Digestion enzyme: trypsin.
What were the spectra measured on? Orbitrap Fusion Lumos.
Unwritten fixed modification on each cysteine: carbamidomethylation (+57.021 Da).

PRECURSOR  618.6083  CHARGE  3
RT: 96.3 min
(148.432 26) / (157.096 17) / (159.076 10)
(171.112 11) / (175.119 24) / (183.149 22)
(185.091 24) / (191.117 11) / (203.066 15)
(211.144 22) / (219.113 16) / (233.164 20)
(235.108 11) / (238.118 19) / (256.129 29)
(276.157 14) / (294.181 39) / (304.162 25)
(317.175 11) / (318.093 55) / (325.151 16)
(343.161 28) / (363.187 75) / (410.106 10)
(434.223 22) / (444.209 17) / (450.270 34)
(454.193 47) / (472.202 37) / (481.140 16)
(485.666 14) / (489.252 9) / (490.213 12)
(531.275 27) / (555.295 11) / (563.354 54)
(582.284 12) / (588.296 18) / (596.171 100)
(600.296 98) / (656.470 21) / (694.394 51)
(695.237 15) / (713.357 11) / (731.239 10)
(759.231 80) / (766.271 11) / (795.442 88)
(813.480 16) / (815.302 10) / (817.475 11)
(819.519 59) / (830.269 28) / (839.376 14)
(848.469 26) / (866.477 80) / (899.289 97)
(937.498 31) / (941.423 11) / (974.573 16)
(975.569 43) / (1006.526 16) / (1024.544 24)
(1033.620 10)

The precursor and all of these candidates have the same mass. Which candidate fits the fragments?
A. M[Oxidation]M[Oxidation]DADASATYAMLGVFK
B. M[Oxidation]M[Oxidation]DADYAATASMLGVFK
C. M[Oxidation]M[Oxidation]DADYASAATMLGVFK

C, peptide M[Oxidation]M[Oxidation]DADYASAATMLGVFK.

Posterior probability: 99%
Identified fragments:
294.181,y2
410.106,b3
450.270,y4
481.140,b4
563.354,y5
596.171,b5
694.394,y6
695.237,b6-64
731.239,a6
759.231,b6
766.271,b7-64
795.442,y7
830.269,b7
848.469,y8-18
866.477,y8
899.289,b8-18
1024.544,y10